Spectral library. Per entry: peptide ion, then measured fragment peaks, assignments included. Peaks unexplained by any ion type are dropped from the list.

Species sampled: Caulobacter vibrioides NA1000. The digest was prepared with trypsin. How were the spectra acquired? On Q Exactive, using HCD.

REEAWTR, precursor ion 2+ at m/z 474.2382
74.061=22 "T immonium"
84.045=14 "E-18 immonium"
102.055=11 "E immonium"
112.087=33 "R-17 immonium"
157.108=15 "y1-18"
158.092=23 "y1-17"
159.091=18 "W immonium"
175.118=100 "y1"
259.139=19 "y2-17"
269.124=6 "b2-17"
286.149=7 "b2"
415.191=12 "b3"
465.235=7 "precursor-18^2+"
465.724=80 "precursor-17^2+"
486.230=13 "b4"
533.281=16 "y4"
644.308=10 "y5-18"
662.324=9 "y5"
672.307=14 "b5"
773.356=8 "b6"
791.366=17 "y6"
Probability: 99%

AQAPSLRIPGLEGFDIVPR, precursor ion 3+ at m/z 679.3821
155.081=3 "int PG"
172.107=2 "a2"
175.118=2 "y1"
183.076=20 "b2-17"
200.102=64 "b2"
254.113=3 "b3-17"
255.144=5 "y2-17"
268.164=1 "int IPG"
271.139=21 "b3"
272.171=10 "y2"
371.238=6 "y3"
397.206=2 "int PGLE"
454.274=2 "int PSLR"
484.323=26 "y4"
567.359=3 "int PSLRI"
599.349=13 "y5"
724.407=1 "b7"
734.913=3 "y13^2+"
746.417=5 "y6"
803.438=17 "y7"
809.496=3 "a8"
834.971=6 "y15^2+"
837.484=3 "b8"
874.993=5 "y16-17^2+"
883.499=100 "y16^2+"
910.011=2 "y17-18^2+"
910.508=3 "y17-17^2+"
919.017=59 "y17^2+"
932.480=6 "y8"
974.530=4 "b10-17"
1102.588=2 "y10"
1199.646=9 "y11"
Probability: 99%

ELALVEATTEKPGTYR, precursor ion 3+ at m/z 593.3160
136.075=20 "Y immonium"
157.133=21 "int LA-28"
175.119=23 "y1"
185.128=23 "int LA"
185.164=20 "int LV-28"
201.123=13 "int VE-28"
213.159=11 "int LV"
215.139=86 "a2"
225.123=13 "b2-18"
229.118=20 "int VE"
243.133=31 "b2"
296.160=20 "b3-18"
300.155=8 "int VEA"
314.170=19 "b3"
409.244=26 "b4-18"
476.248=10 "y8^2+"
496.250=6 "y4"
526.771=27 "y9^2+"
553.281=7 "y10-18^2+"
562.289=58 "y10^2+"
617.805=31 "y11-18^2+"
626.810=100 "y11^2+"
667.341=8 "y12-18^2+"
676.344=98 "y12^2+"
721.398=42 "y6"
732.886=33 "y13^2+"
759.394=6 "y14-18^2+"
768.407=41 "y14^2+"
850.443=23 "y7"
951.486=32 "y8"
1052.534=23 "y9"
1123.576=22 "y10"
1252.614=15 "y11"
Probability: 99%